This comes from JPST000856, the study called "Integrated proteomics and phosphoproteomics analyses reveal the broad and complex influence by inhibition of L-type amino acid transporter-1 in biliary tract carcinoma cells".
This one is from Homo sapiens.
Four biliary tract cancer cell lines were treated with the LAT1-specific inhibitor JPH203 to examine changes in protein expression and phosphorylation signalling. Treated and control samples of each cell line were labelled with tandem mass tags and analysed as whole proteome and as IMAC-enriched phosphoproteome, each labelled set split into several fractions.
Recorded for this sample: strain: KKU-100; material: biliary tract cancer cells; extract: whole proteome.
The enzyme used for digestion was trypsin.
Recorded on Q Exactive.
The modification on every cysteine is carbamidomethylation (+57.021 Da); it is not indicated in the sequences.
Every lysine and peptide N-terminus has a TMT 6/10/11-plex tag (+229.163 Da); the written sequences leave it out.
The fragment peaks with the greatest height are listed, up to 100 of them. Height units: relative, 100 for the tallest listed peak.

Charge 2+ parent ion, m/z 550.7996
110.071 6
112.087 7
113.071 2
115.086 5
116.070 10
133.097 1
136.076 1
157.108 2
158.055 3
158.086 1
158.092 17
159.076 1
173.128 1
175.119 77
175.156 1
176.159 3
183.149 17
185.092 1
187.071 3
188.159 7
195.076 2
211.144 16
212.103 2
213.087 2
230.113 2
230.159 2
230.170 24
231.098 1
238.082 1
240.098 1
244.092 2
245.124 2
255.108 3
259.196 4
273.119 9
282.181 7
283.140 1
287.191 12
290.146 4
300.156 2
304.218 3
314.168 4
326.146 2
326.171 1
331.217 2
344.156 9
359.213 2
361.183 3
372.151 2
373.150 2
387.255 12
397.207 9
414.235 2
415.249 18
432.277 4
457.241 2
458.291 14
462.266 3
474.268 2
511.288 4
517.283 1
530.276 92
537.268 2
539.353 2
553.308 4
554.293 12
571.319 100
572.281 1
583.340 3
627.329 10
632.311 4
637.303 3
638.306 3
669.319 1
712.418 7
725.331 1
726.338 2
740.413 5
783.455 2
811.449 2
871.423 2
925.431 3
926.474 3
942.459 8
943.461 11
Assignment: GQDPLADR - 0.99
Mods: only the fixed ones | Formula: C43[13C]4H78N13[15N]O16 | Monoisotopic mass: 1099.5825 Da | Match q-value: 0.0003 | Protein match: Major vault protein (MVP, Q14764) | Species: Homo sapiens | Observed mass: 1099.585 Da | Order taken from the database: none
Peak annotations: 175.119 y1+ | 290.146 y2+ | 361.183 y3+ | 474.268 y4+ | 571.319 y5+ | 287.191 b1+ | 415.249 b2+ | 530.276 b3+ | 627.329 b4+ | 740.413 b5+ | 811.449 b6+ | 926.474 b7+ | 157.108 y1-H2O+ | 158.092 y1-NH3+ | 273.119 y2-NH3+ | 344.156 y3-NH3+ | 457.241 y4-NH3+ | 553.308 y5-H2O+ | 554.293 y5-NH3+ | 669.319 y6-NH3+ | 259.196 a1+ | 387.255 a2+ | 712.418 a5+ | 783.455 a6+ | 159.076 int. AD-CO | 183.149 int. PL-CO | 185.092 int. DP-CO | 187.071 int. AD | 211.144 int. PL | 213.087 int. DP | 244.092 int. QD | 282.181 int. PLA | 300.156 int. LAD | 326.171 int. DPL | 397.207 int. DPLA | 112.087 imm R-NH3 | 230.170 intact tag